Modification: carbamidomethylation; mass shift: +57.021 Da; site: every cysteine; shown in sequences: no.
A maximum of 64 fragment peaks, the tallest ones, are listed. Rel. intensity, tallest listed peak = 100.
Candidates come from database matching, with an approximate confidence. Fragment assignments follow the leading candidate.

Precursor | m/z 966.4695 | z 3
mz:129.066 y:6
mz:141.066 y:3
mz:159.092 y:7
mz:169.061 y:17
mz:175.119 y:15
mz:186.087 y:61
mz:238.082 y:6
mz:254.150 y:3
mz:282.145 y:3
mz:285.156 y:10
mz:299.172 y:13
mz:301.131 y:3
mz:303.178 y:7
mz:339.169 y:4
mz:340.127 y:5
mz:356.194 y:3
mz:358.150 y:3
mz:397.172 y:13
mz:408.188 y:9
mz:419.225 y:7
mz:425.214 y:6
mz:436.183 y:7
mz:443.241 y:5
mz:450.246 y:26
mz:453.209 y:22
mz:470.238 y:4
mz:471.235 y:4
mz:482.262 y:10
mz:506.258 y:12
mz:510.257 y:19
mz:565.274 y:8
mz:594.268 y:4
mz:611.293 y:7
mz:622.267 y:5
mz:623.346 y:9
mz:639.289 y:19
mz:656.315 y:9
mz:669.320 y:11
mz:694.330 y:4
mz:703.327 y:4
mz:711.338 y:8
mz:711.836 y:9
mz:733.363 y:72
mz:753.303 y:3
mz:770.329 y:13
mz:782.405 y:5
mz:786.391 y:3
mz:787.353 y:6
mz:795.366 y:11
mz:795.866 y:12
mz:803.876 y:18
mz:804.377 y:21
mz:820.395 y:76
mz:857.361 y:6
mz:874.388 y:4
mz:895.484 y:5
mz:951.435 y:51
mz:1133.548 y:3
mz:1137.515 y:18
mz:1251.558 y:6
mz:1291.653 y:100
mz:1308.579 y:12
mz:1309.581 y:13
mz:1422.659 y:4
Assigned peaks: 175.119 = y1, 303.178 = y2, 450.246 = y3, 565.274 = y4, 733.363 = y6, 820.395 = y7, 951.435 = y8, 1137.515 = y9, 1251.558 = y10, 1308.579 = y11, 711.338 = y12(2+), 803.876 = y14(2+), 795.366 = y14-NH3(2+), 186.087 = int. GGA, 285.156 = int. LGN, 299.172 = int. GQL, 356.194 = int. GQLG, 358.150 = int. GNW, 471.235 = int. LGNW, 159.092 = immonium W, 711.836 = y12(2+) M+1, 795.866 = y14-NH3(2+) M+1, 804.377 = y14(2+) M+1, 1309.581 = y11 M+1
Likeliest peptide: [Carbamyl]-RDTVQLPPGGARGQLGNWMSPADFQR [high]
Theoretical neutral mass: 2896.4151 Da; Mass error: -9.8 ppm; Share of listed intensity explained: 55%; Backbone bonds with an ion: 12 of 25; Residues whose order the peaks leave open: R1-R12, G13-Q14, P21-A22

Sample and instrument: Sample from Homo sapiens. Sample details: method: Q Exactive, LC-MS/MS. The spectra were recorded with HCD fragmentation.